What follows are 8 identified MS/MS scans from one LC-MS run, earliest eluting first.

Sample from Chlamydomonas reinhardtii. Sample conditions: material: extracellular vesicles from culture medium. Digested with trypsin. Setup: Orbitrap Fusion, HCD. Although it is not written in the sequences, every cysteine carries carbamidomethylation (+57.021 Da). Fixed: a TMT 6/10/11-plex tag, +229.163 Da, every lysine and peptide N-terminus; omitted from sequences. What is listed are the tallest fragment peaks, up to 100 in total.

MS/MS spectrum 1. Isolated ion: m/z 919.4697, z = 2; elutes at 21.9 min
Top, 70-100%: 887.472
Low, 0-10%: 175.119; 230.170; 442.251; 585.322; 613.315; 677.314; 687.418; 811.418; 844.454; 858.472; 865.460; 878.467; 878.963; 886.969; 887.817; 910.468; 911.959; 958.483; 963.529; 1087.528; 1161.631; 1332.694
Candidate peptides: {"M(+15.99)EGNPTFEQASLLR": "90%"}
PTMs: oxidation on M1; Intensity explained: 83%; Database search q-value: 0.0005; Source protein: MIR domain-containing protein (CHLRE_16g665450v5, A0A2K3CTW4); Position in protein: 1944-1957; Protein's organism: Chlamydomonas reinhardtii
Peak assignments:
ion	m/z
y1 +R	175.119
y6	687.418
y8 +FE	963.529
y10 +PT	1161.631
y12 +GN	1332.694
b4	677.314
b2-CH4SO	442.251
b4-CH4SO	613.315
b6-CH4SO	811.418
b7-CH4SO	958.483
b8-CH4SO	1087.528
parent-CH4SO^2	887.472
parent-H2O^2	910.468
intact tag	230.170

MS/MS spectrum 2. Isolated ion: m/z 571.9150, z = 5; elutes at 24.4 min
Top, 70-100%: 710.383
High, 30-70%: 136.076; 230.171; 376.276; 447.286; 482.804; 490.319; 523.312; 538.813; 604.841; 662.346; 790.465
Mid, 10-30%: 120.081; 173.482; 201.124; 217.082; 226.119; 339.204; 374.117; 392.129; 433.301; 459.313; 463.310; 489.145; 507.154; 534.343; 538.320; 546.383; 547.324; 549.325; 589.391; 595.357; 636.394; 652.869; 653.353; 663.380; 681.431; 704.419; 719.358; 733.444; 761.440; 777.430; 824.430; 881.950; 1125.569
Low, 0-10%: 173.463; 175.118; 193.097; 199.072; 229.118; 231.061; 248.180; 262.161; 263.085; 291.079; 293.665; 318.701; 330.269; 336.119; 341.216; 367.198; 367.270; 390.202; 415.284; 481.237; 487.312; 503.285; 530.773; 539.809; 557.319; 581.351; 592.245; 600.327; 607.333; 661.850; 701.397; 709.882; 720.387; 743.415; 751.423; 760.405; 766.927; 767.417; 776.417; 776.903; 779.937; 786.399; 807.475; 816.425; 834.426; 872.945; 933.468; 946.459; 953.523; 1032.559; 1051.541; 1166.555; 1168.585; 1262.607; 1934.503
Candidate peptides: {"CLTDKIDDIDDEACKK": "99%"}
PTMs: only the fixed ones; Intensity explained: 41%; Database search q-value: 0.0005; Source protein: Golgi apparatus protein 1 (CHLRE_12g512000v5, A0A2K3D2H8); Position in protein: 715-730; Protein's organism: Chlamydomonas reinhardtii
Peak assignments:
ion	m/z
y1 +K	376.276
y2^2 +K	367.270
y3^2 +C	447.286
y4^2 +A	482.804
y5^2 +E	547.324
y6^2 +D	604.841
y7^2 +D	662.346
y9^2 +DI	776.417
b1 +C	390.202
b2 +L	503.285
b4 +TD	719.358
b5^2 +K	538.813
b6^2 +I	595.357
b7^2 +D	652.869
b8^2 +D	710.383
b9^2 +I	766.927
b10^2 +D	824.430
b11^2 +D	881.950
b12^2 +E	946.459
y5-H2O^2	538.320
y7-H2O^2	653.353
y8-H2O^2	709.882
b11-H2O^2	872.945
intact tag	230.171

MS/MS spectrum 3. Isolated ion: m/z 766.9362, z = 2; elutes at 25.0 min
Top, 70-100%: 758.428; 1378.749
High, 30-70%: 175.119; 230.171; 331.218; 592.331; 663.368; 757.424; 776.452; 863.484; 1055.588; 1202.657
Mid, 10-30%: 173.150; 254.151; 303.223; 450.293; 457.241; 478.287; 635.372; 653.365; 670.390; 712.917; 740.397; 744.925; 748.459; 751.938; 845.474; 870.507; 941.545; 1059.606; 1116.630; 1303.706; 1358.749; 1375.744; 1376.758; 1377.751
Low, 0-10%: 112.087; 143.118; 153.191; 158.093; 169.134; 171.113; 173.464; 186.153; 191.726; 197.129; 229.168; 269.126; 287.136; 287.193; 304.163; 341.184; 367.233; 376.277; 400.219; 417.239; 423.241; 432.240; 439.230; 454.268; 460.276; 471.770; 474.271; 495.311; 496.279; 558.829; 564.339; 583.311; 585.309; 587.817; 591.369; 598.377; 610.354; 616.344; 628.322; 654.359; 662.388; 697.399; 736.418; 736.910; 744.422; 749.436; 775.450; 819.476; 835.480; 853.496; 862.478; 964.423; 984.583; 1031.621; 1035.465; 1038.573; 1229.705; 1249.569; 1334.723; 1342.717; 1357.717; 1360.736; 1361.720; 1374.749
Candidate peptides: {"TFNAISPVGLER": "99%"}
PTMs: only the fixed ones; Intensity explained: 68%; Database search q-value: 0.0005
Peak assignments:
ion	m/z
y1 +R	175.119
y2 +E	304.163
y4 +GL	474.271
y6 +PV	670.390
y7 +S	757.424
y8 +I	870.507
y9 +A	941.545
y10 +N	1055.588
y11 +F	1202.657
b1 +T	331.218
b2 +F	478.287
b3 +N	592.331
b4 +A	663.368
b5 +I	776.452
b6 +S	863.484
b8 +PV	1059.606
b9 +G	1116.630
b10 +L	1229.705
b11 +E	1358.749
y1-NH3	158.093
y2-NH3	287.136
y3-NH3	400.219
y4-NH3	457.241
y6-NH3	653.365
y7-NH3	740.397
b2-H2O	460.276
b6-H2O	845.474
a1	303.223
a2	450.293
a3	564.339
a4	635.372
a5	748.459
parent-NH3^2	758.428
int(GL-CO)	143.118
int(PV-CO)	169.134
int(GL)	171.113
int(PV)	197.129
int(PVG)	254.151
int(SPVG)	341.184
int(PVGL)	367.233
int(PVGLE)	496.279
R-NH3 immonium	112.087
intact tag	230.171

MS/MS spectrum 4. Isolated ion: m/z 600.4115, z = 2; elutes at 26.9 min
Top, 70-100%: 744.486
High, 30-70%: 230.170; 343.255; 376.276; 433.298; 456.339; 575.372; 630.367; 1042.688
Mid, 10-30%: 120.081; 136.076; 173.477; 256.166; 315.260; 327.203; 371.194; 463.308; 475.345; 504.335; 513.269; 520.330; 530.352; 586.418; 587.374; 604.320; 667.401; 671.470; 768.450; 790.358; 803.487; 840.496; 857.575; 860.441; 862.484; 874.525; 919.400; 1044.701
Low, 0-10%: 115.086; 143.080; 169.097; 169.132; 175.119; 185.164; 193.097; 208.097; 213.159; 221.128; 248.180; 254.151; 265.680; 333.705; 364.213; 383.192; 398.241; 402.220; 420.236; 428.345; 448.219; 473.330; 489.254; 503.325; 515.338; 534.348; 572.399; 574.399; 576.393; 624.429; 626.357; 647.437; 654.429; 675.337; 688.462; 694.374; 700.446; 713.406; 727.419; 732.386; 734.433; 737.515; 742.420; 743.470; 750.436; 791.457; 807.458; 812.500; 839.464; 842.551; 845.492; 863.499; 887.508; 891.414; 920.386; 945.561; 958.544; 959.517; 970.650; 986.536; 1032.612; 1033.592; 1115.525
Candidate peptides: {"LLPAISK": "98%"}
PTMs: only the fixed ones; Intensity explained: 30%; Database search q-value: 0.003; Source protein: TOG domain-containing protein (CHLRE_01g015600v5, A0A2K3E5R0); Position in protein: 253-259; Protein's organism: Chlamydomonas reinhardtii
Peak assignments:
ion	m/z
y1 +K	376.276
y2 +S	463.308
y3 +I	576.393
y4 +A	647.437
y5 +P	744.486
y6 +L	857.575
b1 +L	343.255
b2 +L	456.339
b4 +PA	624.429
b5 +I	737.515
a1	315.260
a2	428.345
intact tag	230.170

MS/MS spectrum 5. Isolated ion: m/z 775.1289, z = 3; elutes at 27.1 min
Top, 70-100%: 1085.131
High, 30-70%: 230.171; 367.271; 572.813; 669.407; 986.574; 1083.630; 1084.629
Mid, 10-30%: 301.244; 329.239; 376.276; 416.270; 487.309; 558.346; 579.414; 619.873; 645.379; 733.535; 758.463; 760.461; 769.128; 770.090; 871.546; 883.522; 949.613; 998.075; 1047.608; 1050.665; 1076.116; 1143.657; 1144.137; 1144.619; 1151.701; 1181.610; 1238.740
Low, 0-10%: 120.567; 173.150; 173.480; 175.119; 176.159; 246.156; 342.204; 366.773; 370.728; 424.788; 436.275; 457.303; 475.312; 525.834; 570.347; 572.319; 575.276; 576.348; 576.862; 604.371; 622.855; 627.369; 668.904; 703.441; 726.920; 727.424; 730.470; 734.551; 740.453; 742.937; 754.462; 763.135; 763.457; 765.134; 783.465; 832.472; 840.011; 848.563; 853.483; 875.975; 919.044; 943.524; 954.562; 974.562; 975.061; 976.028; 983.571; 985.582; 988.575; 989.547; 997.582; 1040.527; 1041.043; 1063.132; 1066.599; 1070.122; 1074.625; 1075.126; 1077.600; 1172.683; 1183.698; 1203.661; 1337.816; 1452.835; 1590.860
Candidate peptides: {"VSAASLLDVSTTTDKK": "99%"}
PTMs: only the fixed ones; Intensity explained: 50%; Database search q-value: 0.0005; Source protein: Oxygen-evolving enhancer protein 2, chloroplastic (PSBP, P11471); Position in protein: 165-180; Protein's organism: Chlamydomonas reinhardtii
Peak assignments:
ion	m/z
y1 +K	376.276
y2 +K	733.535
y2^2	367.271
y3 +D	848.563
y3^2	424.788
y4 +T	949.613
y4^2	475.312
y5 +T	1050.665
y5^2	525.834
y6 +T	1151.701
y7 +S	1238.740
y7^2	619.873
y8 +V	1337.816
y8^2	669.407
y9 +D	1452.835
y9^2	726.920
y10^2 +L	783.465
y11^2 +L	840.011
y12^2 +S	883.522
y13^2 +A	919.044
y14^2 +A	954.562
y15^2 +S	998.075
b1 +V	329.239
b2 +S	416.270
b3 +A	487.309
b4 +A	558.346
b5 +S	645.379
b6 +L	758.463
b7 +L	871.546
b8 +D	986.574
b10 +VS	1172.683
b14	1590.860
b15^2 +K	974.562
b5-H2O	627.369
b6-H2O	740.453
a1	301.244
a6	730.470
parent-H2O^3	769.128
int(LLD)	342.204
intact tag	230.171
y9^2 iso1	727.424
b15^2 iso1	975.061

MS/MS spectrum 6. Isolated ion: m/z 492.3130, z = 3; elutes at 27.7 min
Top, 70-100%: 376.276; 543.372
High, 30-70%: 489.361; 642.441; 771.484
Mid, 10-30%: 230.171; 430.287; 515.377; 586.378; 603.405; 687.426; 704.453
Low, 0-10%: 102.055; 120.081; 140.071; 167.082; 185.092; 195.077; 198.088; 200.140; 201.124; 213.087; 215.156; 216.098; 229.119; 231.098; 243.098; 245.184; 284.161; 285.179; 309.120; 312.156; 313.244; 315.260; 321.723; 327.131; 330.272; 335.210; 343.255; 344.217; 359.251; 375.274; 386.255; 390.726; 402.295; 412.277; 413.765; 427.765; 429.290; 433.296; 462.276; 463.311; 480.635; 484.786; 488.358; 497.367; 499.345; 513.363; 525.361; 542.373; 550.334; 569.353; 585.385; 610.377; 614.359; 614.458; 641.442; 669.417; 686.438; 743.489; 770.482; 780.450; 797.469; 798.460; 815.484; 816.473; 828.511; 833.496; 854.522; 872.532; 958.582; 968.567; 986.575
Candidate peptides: {"LSLVETNLK": "99%"}
PTMs: only the fixed ones; Intensity explained: 86%; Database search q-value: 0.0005
Peak assignments:
ion	m/z
y1 +K	376.276
y2 +L	489.361
y2^2	245.184
y3 +N	603.405
y4 +T	704.453
y5 +E	833.496
b1 +L	343.255
b2 +S	430.287
b3 +L	543.372
b4 +V	642.441
b5 +E	771.484
b6 +T	872.532
b7 +N	986.575
y1-NH3	359.251
y3-NH3	586.378
y4-H2O	686.438
y4-NH3	687.426
y4-NH3^2	344.217
y5-H2O	815.484
y5-NH3	816.473
b2-H2O	412.277
b3-H2O	525.361
b6-H2O	854.522
b7-H2O	968.567
a1	315.260
a2	402.295
a3	515.377
a5	743.489
a7	958.582
int(TN-H2O)	198.088
int(SL)	201.124
int(ET-H2O)	213.087
int(TN)	216.098
int(VE)	229.119
int(ET)	231.098
E immonium	102.055
intact tag	230.171

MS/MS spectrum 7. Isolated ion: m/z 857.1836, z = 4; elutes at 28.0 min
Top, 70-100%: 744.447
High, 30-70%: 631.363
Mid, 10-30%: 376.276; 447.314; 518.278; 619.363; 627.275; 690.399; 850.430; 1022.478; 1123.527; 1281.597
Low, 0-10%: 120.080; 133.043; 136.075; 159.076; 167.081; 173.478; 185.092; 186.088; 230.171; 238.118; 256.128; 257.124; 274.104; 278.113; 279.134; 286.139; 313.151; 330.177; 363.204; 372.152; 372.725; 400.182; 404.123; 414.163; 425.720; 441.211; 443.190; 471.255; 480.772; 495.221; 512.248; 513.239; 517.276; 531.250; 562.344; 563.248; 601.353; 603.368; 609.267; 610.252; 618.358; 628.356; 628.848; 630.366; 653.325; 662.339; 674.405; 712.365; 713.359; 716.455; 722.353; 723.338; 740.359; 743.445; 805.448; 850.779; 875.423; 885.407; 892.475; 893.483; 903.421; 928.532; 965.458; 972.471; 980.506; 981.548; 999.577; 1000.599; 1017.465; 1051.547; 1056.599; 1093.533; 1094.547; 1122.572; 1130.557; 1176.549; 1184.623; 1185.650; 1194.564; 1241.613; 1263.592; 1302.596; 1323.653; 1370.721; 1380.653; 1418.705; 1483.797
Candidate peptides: {"SSNIIPSAGQADLYGGIGDVSATGDCAGDAK": "90%"}
PTMs: only the fixed ones; Intensity explained: 76%; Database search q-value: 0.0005; Source protein: Golgi apparatus protein 1 (CHLRE_01g005050v5, A8JFZ2); Position in protein: 35-65; Protein's organism: Chlamydomonas reinhardtii
Peak assignments:
ion	m/z
y1 +K	376.276
y2 +A	447.314
y3 +D	562.344
y4 +G	619.363
y5 +A	690.399
y6 +C	850.430
y6^2	425.720
y7 +D	965.458
y8 +G	1022.478
y9 +T	1123.527
y10 +A	1194.564
y11 +S	1281.597
y12 +V	1380.653
b3 +SSN	518.278
b4 +I	631.363
b5 +I	744.447
b7 +PS	928.532
b8 +A	999.577
b9 +G	1056.599
b12 +QAD	1370.721
b13 +L	1483.797
y4-H2O	601.353
y10-H2O	1176.549
y11-H2O	1263.592
a4	603.368
a5	716.455
int(SA)	159.076
int(PS-H2O)	167.081
int(PS)	185.092
int(GQ)	186.088
int(PSA-H2O)	238.118
int(PSA)	256.128
int(AGQ)	257.124
int(TGD)	274.104
int(YGG)	278.113
int(IGD)	286.139
int(PSAG)	313.151
int(GQAD)	372.152
int(GDCA)	404.123
int(PSAGQ)	441.211
int(PSAGQA)	512.248
C(cam) immonium	133.043
Y immonium	136.075
intact tag	230.171

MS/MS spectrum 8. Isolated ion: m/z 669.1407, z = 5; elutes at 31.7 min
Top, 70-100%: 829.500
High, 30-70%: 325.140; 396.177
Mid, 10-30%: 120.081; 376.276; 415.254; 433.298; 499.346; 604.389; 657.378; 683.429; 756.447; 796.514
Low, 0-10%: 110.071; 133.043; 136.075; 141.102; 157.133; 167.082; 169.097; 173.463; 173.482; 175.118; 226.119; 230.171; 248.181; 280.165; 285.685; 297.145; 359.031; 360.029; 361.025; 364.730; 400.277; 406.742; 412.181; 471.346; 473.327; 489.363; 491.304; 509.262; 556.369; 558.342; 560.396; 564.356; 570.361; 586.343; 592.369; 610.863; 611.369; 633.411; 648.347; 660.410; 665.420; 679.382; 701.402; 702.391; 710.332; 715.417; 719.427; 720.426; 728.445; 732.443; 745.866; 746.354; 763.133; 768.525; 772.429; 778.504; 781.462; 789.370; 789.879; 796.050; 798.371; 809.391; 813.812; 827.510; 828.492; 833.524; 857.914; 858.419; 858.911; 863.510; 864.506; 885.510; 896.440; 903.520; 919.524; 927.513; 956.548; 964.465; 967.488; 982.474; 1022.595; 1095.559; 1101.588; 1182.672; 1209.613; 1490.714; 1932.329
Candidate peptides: {"GLVPSLCPANEFLHSPNACEFAMHGK": "99%"}
PTMs: only the fixed ones; Intensity explained: 27%; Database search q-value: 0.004
Peak assignments:
ion	m/z
y1 +K	376.276
y2 +G	433.298
y3 +H	570.361
y3^2	285.685
y4 +M	701.402
y5 +A	772.429
y11	1490.714
y11^2	745.866
y12^2 +S	789.370
y13^2 +H	857.914
y19^3	796.050
b2 +GL	400.277
b3 +V	499.346
b5 +PS	683.429
b6 +L	796.514
b7 +C	956.548
b5-H2O	665.420
b6-H2O	778.504
a3	471.346
a6	768.525
int(PANE)	412.181
H immonium	110.071
F immonium	120.081
C(cam) immonium	133.043
intact tag	230.171